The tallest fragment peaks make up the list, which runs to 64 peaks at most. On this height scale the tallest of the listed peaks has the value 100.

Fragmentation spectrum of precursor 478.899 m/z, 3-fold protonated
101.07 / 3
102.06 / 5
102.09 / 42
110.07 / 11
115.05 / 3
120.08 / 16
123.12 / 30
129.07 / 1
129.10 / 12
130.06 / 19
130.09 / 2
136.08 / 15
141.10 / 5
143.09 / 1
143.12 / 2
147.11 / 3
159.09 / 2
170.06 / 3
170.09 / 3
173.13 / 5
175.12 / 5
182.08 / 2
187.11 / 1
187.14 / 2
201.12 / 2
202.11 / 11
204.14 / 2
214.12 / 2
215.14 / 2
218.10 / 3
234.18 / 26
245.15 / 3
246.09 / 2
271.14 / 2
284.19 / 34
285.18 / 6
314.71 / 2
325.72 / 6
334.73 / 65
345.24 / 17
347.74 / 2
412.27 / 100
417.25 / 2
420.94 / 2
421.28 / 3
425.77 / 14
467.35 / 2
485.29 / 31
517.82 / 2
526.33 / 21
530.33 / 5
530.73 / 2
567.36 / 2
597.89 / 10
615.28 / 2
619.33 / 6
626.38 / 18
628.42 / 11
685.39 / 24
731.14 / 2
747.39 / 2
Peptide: NMEVDVQAMK[GG]R, 90%
PTMs: a diglycine remnant of ubiquitin on K10
Molecular formula: C57H99N19O20S2
Calculated monoisotopic mass: 1433.6755 Da
Matched intensity: 4%
Backbone bonds with an ion: 5 of 10
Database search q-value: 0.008
Neutral mass: 1433.675 Da
Residues whose order the peaks leave open: N1-M2, E3-V6, A8-M9
What each peak is:
101.07 / 3 immonium Q
102.06 / 5 immonium E
102.09 / 42 none
110.07 / 11 none
115.05 / 3 none
120.08 / 16 none
123.12 / 30 none
129.07 / 1 none
129.10 / 12 none
130.06 / 19 none
130.09 / 2 none
136.08 / 15 none
141.10 / 5 none
143.09 / 1 none
143.12 / 2 none
147.11 / 3 none
159.09 / 2 none
170.06 / 3 none
170.09 / 3 none
173.13 / 5 none
175.12 / 5 y1+
182.08 / 2 none
187.11 / 1 none
187.14 / 2 none
201.12 / 2 none
202.11 / 11 none
204.14 / 2 none
214.12 / 2 none
215.14 / 2 none
218.10 / 3 a2+
234.18 / 26 none
245.15 / 3 none
246.09 / 2 b2+
271.14 / 2 none
284.19 / 34 none
285.18 / 6 none
314.71 / 2 none
325.72 / 6 none
334.73 / 65 none
345.24 / 17 none
347.74 / 2 none
412.27 / 100 none
417.25 / 2 y2+
420.94 / 2 none
421.28 / 3 none
425.77 / 14 none
467.35 / 2 none
485.29 / 31 none
517.82 / 2 none
526.33 / 21 none
530.33 / 5 none
530.73 / 2 none
567.36 / 2 none
597.89 / 10 none
615.28 / 2 none
619.33 / 6 y4+
626.38 / 18 none
628.42 / 11 none
685.39 / 24 none
731.14 / 2 none
747.39 / 2 y5+

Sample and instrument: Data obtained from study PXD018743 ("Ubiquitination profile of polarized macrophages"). The origin of the sample is Mus musculus. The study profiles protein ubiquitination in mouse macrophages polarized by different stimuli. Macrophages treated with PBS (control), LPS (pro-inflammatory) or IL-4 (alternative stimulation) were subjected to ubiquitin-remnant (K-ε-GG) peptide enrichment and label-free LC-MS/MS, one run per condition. Sample details: material: macrophages; treatment: interleukin-4; extract: K-ε-GG ubiquitin remnant peptide enrichment. The digesting enzyme was trypsin. Instrument and fragmentation method: Q Exactive, HCD.